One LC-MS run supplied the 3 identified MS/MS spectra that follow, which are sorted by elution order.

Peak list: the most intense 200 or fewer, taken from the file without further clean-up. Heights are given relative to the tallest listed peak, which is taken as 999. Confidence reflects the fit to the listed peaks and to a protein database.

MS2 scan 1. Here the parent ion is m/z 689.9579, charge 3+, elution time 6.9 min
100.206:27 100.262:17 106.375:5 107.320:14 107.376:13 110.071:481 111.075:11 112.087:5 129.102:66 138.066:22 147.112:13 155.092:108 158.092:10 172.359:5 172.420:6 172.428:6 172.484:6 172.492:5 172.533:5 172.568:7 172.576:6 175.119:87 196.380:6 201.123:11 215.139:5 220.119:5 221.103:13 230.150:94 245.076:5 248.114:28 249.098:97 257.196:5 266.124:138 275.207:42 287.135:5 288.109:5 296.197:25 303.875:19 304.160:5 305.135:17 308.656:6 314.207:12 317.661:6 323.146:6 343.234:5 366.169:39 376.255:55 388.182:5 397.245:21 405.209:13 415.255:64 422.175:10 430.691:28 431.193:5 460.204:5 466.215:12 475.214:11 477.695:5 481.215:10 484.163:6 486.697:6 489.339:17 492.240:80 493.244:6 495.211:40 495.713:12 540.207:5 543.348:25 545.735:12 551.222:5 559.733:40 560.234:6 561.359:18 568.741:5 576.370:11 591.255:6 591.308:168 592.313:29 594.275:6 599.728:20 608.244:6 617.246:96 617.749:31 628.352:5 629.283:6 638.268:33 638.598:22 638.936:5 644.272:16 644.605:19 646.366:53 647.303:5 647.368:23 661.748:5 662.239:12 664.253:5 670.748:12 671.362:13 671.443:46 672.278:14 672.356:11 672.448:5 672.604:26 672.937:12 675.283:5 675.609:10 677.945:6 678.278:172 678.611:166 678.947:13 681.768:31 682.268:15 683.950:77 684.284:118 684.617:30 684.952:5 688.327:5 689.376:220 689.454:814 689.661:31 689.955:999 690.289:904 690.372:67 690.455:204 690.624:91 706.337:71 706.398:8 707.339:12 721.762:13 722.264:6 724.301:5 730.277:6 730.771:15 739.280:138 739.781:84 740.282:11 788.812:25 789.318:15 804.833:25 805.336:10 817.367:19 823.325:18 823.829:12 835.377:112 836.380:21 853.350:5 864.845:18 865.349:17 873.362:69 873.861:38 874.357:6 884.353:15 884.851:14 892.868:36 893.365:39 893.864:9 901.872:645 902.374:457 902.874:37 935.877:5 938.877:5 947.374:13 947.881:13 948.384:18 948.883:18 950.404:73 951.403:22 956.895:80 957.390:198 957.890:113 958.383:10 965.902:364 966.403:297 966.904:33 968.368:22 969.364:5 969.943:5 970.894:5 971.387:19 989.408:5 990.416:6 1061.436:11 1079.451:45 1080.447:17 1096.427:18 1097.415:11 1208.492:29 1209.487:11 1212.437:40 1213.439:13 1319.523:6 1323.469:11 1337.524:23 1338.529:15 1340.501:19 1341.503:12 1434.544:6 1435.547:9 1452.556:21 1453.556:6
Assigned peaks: [(175.12, "y1"), (304.16, "y2"), (405.21, "y3"), (492.24, "y4"), (591.31, "y5"), (706.34, "y6"), (835.38, "y7"), (950.40, "y8"), (1079.45, "y9"), (1208.49, "y10"), (1337.52, "y11"), (1452.56, "y12"), (804.83, "y13²⁺"), (873.36, "y14²⁺"), (901.87, "y15²⁺"), (965.90, "y16²⁺"), (644.27, "y16³⁺"), (266.12, "b2"), (323.15, "b3"), (460.20, "b4"), (308.66, "b5²⁺"), (366.17, "b6²⁺"), (430.69, "b7²⁺"), (989.41, "b8"), (495.21, "b8²⁺"), (559.73, "b9²⁺"), (617.25, "b10²⁺"), (681.77, "b11²⁺"), (739.28, "b12²⁺"), (788.81, "b13²⁺"), (947.37, "b16²⁺"), (158.09, "y1-NH3"), (287.14, "y2-NH3"), (388.18, "y3-NH3"), (475.21, "y4-NH3"), (688.33, "y6-H2O"), (817.37, "y7-H2O"), (1061.44, "y9-H2O"), (1319.52, "y11-H2O"), (1434.54, "y12-H2O"), (864.85, "y14-NH3²⁺"), (892.87, "y15-H2O²⁺"), (956.90, "y16-H2O²⁺"), (957.39, "y16-NH3²⁺"), (248.11, "b2-H2O"), (249.10, "b2-NH3"), (305.14, "b3-H2O"), (422.18, "b7-NH3²⁺"), (486.70, "b8-NH3²⁺"), (551.22, "b9-NH3²⁺"), (608.24, "b10-H2O²⁺"), (730.28, "b12-H2O²⁺"), (730.77, "b12-NH3²⁺"), (823.33, "b14-H2O²⁺"), (683.95, "parent-H2O³⁺"), (684.28, "parent-NH3³⁺"), (689.96, "parent³⁺"), (245.08, "int. DE"), (466.22, "int. GHRD"), (110.07, "imm H"), (112.09, "imm R-NH3"), (111.08, "imm H isotope"), (431.19, "b7²⁺ isotope"), (493.24, "y4 isotope"), (495.71, "b8²⁺ isotope"), (560.23, "b9²⁺ isotope"), (592.31, "y5 isotope"), (617.75, "b10²⁺ isotope"), (644.61, "y16³⁺ isotope"), (682.27, "b11²⁺ isotope"), (684.62, "parent-NH3³⁺ isotope"), (684.95, "parent-NH3³⁺ 2nd isotope"), (690.29, "parent³⁺ isotope"), (690.62, "parent³⁺ 2nd isotope"), (707.34, "y6 isotope"), (739.78, "b12²⁺ isotope"), (740.28, "b12²⁺ 2nd isotope"), (789.32, "b13²⁺ isotope"), (805.34, "y13²⁺ isotope"), (823.83, "b14-H2O²⁺ isotope"), (836.38, "y7 isotope"), (865.35, "y14-NH3²⁺ isotope"), (873.86, "y14²⁺ isotope"), (874.36, "y14²⁺ 2nd isotope"), (893.37, "y15-H2O²⁺ isotope"), (893.86, "y15-H2O²⁺ 2nd isotope"), (902.37, "y15²⁺ isotope"), (902.87, "y15²⁺ 2nd isotope"), (947.88, "b16²⁺ isotope"), (948.38, "b16²⁺ 2nd isotope"), (948.88, "b16²⁺ 3rd isotope"), (951.40, "y8 isotope"), (957.89, "y16-NH3²⁺ isotope"), (958.38, "y16-NH3²⁺ 2nd isotope"), (966.40, "y16²⁺ isotope"), (966.90, "y16²⁺ 2nd isotope"), (990.42, "b8 isotope"), (1080.45, "y9 isotope"), (1209.49, "y10 isotope"), (1338.53, "y11 isotope"), (1435.55, "y12-H2O isotope"), (1453.56, "y12 isotope")]
Best hit: HQGHRDEEEDEDVSTER
ID confidence: near certain

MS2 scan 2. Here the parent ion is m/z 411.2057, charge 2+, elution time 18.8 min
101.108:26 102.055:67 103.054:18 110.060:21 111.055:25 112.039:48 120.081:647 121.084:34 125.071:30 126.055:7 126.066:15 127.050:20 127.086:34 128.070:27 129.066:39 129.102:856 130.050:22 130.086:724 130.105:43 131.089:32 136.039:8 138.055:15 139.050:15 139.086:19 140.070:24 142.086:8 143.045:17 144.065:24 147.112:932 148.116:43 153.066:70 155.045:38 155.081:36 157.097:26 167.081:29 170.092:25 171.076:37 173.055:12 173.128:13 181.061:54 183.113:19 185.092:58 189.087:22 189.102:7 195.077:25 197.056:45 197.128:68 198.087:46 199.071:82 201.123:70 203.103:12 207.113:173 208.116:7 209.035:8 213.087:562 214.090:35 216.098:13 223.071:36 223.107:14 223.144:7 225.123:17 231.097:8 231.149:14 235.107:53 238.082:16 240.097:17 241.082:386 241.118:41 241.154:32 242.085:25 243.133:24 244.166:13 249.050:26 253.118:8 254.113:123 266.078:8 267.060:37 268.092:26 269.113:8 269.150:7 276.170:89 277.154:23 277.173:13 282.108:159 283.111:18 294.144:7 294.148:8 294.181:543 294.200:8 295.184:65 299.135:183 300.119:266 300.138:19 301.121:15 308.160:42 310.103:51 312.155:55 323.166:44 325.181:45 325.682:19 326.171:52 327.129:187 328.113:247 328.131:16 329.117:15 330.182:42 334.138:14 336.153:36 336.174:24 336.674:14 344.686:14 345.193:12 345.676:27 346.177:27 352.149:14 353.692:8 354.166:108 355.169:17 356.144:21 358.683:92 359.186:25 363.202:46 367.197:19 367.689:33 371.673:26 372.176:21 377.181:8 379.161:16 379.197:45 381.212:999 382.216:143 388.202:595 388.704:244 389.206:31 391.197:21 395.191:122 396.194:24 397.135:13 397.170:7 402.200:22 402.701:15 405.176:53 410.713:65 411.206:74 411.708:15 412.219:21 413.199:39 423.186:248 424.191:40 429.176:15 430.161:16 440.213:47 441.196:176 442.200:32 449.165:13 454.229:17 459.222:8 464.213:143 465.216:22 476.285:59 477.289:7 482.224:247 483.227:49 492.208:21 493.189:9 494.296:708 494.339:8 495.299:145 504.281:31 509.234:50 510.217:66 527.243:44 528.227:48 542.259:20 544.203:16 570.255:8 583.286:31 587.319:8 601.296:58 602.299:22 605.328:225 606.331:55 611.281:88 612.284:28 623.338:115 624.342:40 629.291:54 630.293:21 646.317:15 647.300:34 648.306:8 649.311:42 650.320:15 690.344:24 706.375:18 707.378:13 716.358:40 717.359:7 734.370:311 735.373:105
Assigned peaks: [(147.11, "y1"), (294.18, "y2"), (381.21, "y3"), (112.04, "b1"), (225.12, "b2"), (312.16, "b3"), (441.20, "b4"), (528.23, "b5"), (129.10, "y1-H2O"), (130.09, "y1-NH3"), (276.17, "y2-H2O"), (277.15, "y2-NH3"), (363.20, "y3-H2O"), (207.11, "b2-H2O"), (294.14, "b3-H2O"), (423.19, "b4-H2O"), (510.22, "b5-H2O"), (197.13, "a2"), (413.20, "a4"), (402.20, "parent-H2O²⁺"), (411.21, "parent²⁺"), (101.11, "imm K"), (102.06, "imm E"), (120.08, "imm F"), (121.08, "imm F isotope"), (130.11, "y1-H2O isotope"), (131.09, "y1-NH3 isotope"), (148.12, "y1 isotope"), (208.12, "b2-H2O isotope"), (277.17, "y2-H2O isotope"), (295.18, "y2 isotope"), (382.22, "y3 isotope"), (402.70, "parent-H2O²⁺ isotope"), (411.71, "parent²⁺ isotope"), (424.19, "b4-H2O isotope"), (442.20, "b4 isotope")]
Best hit: [-17.0265]-QLSESFK
ID confidence: very likely

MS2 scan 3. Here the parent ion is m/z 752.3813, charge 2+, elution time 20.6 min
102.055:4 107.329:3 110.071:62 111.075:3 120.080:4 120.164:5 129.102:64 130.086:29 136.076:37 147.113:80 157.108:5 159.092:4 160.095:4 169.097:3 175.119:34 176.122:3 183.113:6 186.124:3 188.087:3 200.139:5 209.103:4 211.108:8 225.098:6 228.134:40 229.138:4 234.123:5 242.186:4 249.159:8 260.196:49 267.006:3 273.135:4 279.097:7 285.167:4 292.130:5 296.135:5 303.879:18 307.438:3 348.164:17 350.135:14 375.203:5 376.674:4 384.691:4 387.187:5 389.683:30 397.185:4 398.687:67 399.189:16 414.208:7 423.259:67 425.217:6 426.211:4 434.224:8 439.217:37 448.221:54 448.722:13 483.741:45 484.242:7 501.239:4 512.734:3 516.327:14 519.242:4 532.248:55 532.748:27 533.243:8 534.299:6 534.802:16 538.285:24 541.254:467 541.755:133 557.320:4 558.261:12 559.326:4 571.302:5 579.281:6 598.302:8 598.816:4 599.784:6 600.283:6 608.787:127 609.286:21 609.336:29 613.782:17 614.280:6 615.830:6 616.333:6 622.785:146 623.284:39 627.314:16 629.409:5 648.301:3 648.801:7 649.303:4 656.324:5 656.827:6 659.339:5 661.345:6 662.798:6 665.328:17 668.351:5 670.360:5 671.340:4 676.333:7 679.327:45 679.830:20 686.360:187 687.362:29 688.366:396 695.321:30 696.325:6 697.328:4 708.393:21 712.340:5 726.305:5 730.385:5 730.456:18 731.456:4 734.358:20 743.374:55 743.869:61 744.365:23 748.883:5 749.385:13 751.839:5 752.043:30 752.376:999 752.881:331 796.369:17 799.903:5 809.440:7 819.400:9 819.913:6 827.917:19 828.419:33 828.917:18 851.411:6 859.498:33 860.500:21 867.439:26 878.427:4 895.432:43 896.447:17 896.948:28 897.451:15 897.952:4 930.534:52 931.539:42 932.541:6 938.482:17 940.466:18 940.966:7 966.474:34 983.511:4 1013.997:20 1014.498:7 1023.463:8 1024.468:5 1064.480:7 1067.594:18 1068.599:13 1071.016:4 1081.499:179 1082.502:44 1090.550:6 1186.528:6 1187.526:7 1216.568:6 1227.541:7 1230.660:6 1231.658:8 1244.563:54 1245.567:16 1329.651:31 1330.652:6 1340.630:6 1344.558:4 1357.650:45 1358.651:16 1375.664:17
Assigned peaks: [(147.11, "y1"), (260.20, "y2"), (423.26, "y3"), (538.29, "y4"), (708.39, "y6"), (809.44, "y7"), (1090.55, "y10"), (285.17, "b3"), (414.21, "b4"), (501.24, "b5"), (558.26, "b6"), (695.32, "b7"), (348.16, "b7²⁺"), (796.37, "b8"), (398.69, "b8²⁺"), (895.43, "b9"), (448.22, "b9²⁺"), (966.47, "b10"), (483.74, "b10²⁺"), (1081.50, "b11"), (541.25, "b11²⁺"), (1244.56, "b12"), (622.79, "b12²⁺"), (1357.65, "b13"), (679.33, "b13²⁺"), (129.10, "y1-H2O"), (130.09, "y1-NH3"), (242.19, "y2-H2O"), (1329.65, "y13-H2O"), (665.33, "y13-H2O²⁺"), (397.19, "b4-NH3"), (389.68, "b8-H2O²⁺"), (439.22, "b9-H2O²⁺"), (1064.48, "b11-NH3"), (532.25, "b11-H2O²⁺"), (1227.54, "b12-NH3"), (613.78, "b12-H2O²⁺"), (1340.63, "b13-NH3"), (867.44, "a9"), (938.48, "a10"), (1216.57, "a12"), (743.37, "parent-H2O²⁺"), (743.87, "parent-NH3²⁺"), (752.38, "parent²⁺"), (279.10, "int. DY"), (296.14, "int. GHT"), (350.14, "int. ADY"), (387.19, "int. TVAD"), (102.06, "imm E"), (110.07, "imm H"), (136.08, "imm Y"), (111.08, "imm H isotope"), (399.19, "b8²⁺ isotope"), (448.72, "b9²⁺ isotope"), (484.24, "b10²⁺ isotope"), (532.75, "b11-H2O²⁺ isotope"), (541.76, "b11²⁺ isotope"), (614.28, "b12-H2O²⁺ isotope"), (623.28, "b12²⁺ isotope"), (679.83, "b13²⁺ isotope"), (696.33, "b7 isotope"), (697.33, "b7 2nd isotope"), (744.37, "parent-NH3²⁺ isotope"), (752.88, "parent²⁺ isotope"), (1082.50, "b11 isotope"), (1245.57, "b12 isotope"), (1330.65, "y13-H2O isotope"), (1358.65, "b13 isotope")]
Best hit: RAGESGHTVADYLK
ID confidence: near certain

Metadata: The sample is from Homo sapiens. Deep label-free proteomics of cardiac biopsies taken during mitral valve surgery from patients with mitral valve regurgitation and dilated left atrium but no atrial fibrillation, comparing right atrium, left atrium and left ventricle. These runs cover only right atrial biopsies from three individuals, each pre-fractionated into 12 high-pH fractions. The sample: material: right atrium biopsy; clinical group: mitral valve regurgitation; fraction: 9. Digestion: trypsin. The instrument was Q Exactive, and the fragmentation method was HCD.